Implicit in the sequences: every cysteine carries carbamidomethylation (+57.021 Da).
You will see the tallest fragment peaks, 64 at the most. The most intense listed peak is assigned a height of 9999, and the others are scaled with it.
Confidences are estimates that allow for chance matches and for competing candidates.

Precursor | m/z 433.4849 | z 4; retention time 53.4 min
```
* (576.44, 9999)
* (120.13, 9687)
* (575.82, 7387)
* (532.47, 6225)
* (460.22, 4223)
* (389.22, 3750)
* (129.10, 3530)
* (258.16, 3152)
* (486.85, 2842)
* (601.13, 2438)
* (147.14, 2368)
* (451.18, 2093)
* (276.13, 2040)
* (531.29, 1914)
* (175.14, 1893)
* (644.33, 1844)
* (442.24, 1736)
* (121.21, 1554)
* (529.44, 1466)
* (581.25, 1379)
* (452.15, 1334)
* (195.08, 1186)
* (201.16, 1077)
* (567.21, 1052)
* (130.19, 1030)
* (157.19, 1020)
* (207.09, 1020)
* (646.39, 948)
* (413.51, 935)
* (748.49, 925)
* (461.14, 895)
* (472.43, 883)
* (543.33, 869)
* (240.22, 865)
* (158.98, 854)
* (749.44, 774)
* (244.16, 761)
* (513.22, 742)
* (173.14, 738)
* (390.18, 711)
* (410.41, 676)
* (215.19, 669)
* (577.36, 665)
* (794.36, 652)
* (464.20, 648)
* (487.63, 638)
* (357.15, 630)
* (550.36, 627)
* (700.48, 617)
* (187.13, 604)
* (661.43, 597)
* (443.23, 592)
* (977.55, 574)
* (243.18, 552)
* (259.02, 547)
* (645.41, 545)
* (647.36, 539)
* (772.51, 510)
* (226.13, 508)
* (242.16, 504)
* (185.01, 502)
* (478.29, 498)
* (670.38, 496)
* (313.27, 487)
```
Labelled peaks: y1-H2O at 129.10 | y1 at 147.14 | y3²⁺ at 195.08 | b2-H2O at 226.13 | b2 at 244.16 | y2 at 276.13 | y3 at 389.22 | y3 isotope at 390.18 | y4-H2O or b4-H2O at 442.24 | b4 or y4 at 460.22 | b9²⁺ at 486.85 | y5 at 531.29 | b10²⁺ at 543.33 | y11²⁺ or b11²⁺ at 601.13 | b6 at 644.33 | b6 isotope at 645.41 | y6 at 646.39 | b7 at 772.51
Sequence: KDDTALKAEIDAALEK
Probability correct: 99%
Could also be: -
PTMs: none; Calculated monoisotopic mass: 1729.9098 Da; Error: +0.4 ppm; Matched intensity: 31%; Cleavages seen: 9 of 15

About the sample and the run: Sample source (organism): Methylorubrum extorquens PA1. Recorded for this sample: strain: PA1; material: bacterial cells. Digestion enzyme: trypsin. MS/MS on Orbitrap Fusion, fragmentation by HCD. Expect fragment mass errors of up to 0.5 m/z.